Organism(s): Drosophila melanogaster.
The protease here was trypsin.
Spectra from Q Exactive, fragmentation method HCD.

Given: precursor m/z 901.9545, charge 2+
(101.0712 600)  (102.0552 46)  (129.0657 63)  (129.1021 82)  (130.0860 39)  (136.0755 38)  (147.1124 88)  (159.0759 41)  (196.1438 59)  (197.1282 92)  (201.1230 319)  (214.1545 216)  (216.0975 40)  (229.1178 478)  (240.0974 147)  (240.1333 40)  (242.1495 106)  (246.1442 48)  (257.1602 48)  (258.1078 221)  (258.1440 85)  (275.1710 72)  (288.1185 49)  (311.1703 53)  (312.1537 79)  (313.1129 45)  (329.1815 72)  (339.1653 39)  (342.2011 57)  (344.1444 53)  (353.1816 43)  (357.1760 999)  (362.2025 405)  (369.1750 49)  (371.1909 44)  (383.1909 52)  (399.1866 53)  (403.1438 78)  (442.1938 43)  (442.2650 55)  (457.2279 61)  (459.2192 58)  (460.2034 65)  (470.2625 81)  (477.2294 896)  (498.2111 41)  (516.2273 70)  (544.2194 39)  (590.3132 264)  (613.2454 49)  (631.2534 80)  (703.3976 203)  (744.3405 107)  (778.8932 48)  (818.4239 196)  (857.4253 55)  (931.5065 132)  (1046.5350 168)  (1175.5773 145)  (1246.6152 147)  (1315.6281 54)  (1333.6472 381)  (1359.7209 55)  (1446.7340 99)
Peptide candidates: {"VEQISAEDIDLIN[+0.9840]SQK": "confident"}
Bonds covered: 14 of 15; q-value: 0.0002; Protein: FACT complex subunit Ssrp1 (Ssrp, Q05344); Protein positions: 40-55; Taxon: Drosophila melanogaster; Observed mass: 1801.894 Da
Peak assignments:
- 147.1124: y_1
- 275.1710: y_2
- 362.2025: y_3
- 477.2294: y_4
- 590.3132: y_5
- 703.3976: y_6
- 818.4239: y_7
- 931.5065: y_8
- 1046.5350: y_9
- 1175.5773: y_10
- 1246.6152: y_11
- 1333.6472: y_12
- 1446.7340: y_13
- 229.1178: b_2
- 357.1760: b_3
- 470.2625: b_4
- 129.1021: y_1-H2O
- 130.0860: y_1-NH3
- 257.1602: y_2-H2O
- 258.1440: y_2-NH3
- 459.2192: y_4-H2O
- 460.2034: y_4-NH3
- 1315.6281: y_12-H2O
- 778.8932: y_14-H2O++
- 339.1653: b_3-H2O
- 201.1230: a_2
- 329.1815: a_3
- 442.2650: a_4
- 159.0759: SA internal
- 214.1545: QI-CO internal
- 216.0975: SQ internal
- 240.0974: EQ-H2O internal
- 242.1495: QI internal
- 258.1078: EQ internal
- 288.1185: SAE internal
- 342.2011: IDL internal
- 344.1444: DID internal
- 353.1816: EQI-H2O internal
- 371.1909: EQI internal
- 403.1438: SAED internal
- 457.2279: DIDL internal
- 101.0712: Imm-Q
- 102.0552: Imm-E